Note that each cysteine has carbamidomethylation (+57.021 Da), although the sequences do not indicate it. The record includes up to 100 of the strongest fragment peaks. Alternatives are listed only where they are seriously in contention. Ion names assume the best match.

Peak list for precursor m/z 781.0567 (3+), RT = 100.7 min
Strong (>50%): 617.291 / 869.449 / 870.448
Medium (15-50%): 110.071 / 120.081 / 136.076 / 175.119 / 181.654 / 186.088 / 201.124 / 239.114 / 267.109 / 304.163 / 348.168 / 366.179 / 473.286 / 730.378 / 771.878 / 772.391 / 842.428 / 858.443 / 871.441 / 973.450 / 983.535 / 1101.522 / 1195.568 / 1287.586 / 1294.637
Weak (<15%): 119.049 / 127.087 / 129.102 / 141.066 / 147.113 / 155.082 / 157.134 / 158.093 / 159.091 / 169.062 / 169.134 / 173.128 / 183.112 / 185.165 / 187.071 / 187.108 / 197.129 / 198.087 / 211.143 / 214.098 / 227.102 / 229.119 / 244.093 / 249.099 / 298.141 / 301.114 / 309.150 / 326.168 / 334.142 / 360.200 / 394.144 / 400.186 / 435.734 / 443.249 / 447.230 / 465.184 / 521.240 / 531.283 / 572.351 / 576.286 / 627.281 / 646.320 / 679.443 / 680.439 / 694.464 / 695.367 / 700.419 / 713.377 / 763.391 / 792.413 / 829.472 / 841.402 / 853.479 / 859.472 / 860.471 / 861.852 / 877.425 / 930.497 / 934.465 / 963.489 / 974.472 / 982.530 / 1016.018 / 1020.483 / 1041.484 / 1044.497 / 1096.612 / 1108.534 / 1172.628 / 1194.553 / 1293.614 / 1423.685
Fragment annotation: a_2 (158.093), b_2-NH3 (169.062), y_1 (175.119), b_2 (186.088), internal-GEG (244.093), b_3 (301.114), y_2 (304.163), y_5++ (309.150), b_4 (400.186), internal-LSLE (443.249), y_5 (617.291), b_7-H2O (695.367), b_7 (713.377), y_6 (730.378), y_7-NH3 (841.402), b_8 (842.428), y_7 (858.443), y_16++ (871.441), y_8 (973.450), y_9 (1044.497), y_10 (1101.522), y_12 (1287.586)
Ranking:
1. NADVLSLELVGEGADQLPTDER 99%
PTMs: none
Mass error: +1.6 ppm
Bond coverage: 15 of 21
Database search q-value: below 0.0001
Protein match: 4-diphosphocytidyl-2-C-methyl-D-erythritol kinase (ispE, P9WKG7)
Location: 60-81
Protein's organism: Mycobacterium tuberculosis
Likely interfering peptide: MDFALLPPEVNSAR, charge 2, m/z 780.40; its peaks: b_3 (394.144), y_4 (447.230), b_4 (465.184), y_8 (869.449), y_9 (982.530)

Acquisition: This one is from Mycobacterium tuberculosis H37Rv. Digestion enzyme: trypsin. These spectra were measured on Orbitrap Eclipse.